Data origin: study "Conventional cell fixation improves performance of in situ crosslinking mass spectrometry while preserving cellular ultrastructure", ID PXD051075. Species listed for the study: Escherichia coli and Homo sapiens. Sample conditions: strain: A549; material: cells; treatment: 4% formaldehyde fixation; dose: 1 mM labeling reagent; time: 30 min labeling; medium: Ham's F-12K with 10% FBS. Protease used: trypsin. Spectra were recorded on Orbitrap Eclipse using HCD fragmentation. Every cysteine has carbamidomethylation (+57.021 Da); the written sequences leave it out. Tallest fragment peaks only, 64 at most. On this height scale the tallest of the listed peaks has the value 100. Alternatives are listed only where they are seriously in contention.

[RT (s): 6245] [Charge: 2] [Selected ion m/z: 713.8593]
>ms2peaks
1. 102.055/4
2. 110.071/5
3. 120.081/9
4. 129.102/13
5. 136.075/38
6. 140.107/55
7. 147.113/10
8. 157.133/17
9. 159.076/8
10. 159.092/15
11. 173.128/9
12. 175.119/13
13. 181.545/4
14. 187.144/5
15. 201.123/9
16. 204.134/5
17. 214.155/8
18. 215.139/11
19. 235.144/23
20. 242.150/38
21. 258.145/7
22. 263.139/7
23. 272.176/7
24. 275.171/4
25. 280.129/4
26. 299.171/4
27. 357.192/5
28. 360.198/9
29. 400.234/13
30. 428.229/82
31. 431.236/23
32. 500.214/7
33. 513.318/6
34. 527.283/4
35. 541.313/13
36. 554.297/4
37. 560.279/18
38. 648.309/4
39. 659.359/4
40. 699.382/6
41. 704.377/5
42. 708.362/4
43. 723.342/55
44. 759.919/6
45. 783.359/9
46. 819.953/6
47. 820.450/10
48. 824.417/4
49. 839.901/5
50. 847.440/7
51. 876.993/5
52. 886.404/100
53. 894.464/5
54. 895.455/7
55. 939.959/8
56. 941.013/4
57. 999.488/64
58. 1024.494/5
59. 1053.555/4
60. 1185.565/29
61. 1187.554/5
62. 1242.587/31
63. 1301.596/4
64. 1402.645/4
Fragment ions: 175.119 -> y1; 360.198 -> y3; 431.236 -> y4; 560.279 -> y5; 723.342 -> y6; 886.404 -> y7; 999.488 -> y8; 1185.565 -> y9; 1242.587 -> y10; 242.150 -> b2; 428.229 -> b3; 541.313 -> b4; 704.377 -> b5; 157.133 -> a1; 214.155 -> a2; 400.234 -> a3; 513.318 -> a4; 357.192 -> int(GWL); 102.055 -> Imm-E; 136.075 -> Imm-Y; 159.092 -> Imm-W
Leading candidate: K(prop)GWLYYEAGQR
Estimated probability: 0.90
Mods: propionylation on K1
Chemical formula: C67H95N17O18
Matched intensity: 64%